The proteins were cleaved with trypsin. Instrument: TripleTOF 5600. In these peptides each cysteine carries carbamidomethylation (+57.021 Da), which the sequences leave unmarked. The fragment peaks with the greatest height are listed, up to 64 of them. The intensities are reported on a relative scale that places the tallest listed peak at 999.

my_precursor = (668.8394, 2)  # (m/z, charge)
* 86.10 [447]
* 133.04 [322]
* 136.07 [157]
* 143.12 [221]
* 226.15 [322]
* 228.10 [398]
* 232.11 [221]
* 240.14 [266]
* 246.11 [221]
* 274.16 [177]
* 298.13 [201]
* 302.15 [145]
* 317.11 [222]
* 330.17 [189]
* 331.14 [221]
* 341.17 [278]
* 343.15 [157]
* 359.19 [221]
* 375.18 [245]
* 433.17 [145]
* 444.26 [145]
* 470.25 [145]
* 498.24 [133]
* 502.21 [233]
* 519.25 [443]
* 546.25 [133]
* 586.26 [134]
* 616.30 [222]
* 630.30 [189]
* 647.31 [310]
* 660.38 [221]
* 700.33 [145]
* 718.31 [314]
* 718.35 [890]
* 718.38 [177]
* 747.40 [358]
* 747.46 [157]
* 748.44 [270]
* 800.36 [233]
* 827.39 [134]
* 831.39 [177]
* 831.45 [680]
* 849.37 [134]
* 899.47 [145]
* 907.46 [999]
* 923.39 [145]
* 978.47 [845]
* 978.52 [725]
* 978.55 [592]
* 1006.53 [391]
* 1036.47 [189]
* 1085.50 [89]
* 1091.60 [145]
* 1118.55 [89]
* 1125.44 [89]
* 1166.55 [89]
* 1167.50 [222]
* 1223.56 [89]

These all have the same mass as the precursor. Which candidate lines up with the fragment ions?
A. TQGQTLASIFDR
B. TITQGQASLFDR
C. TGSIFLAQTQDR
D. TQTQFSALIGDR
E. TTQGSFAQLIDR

C, i.e. TGSIFLAQTQDR. b and y ions with a match: 0 for A, 0 for B, 8 for C, 1 for D and 1 for E.

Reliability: high
Assigned peaks: 519.25 (y(4)); 647.31 (y(5)); 718.35 (y(6)); 831.45 (y(7)); 978.52 (y(8)); 1091.60 (y(9)); 246.11 (b(3)); 359.19 (b(4)); 700.33 (y(6)-H2O); 86.10 (immonium L/I)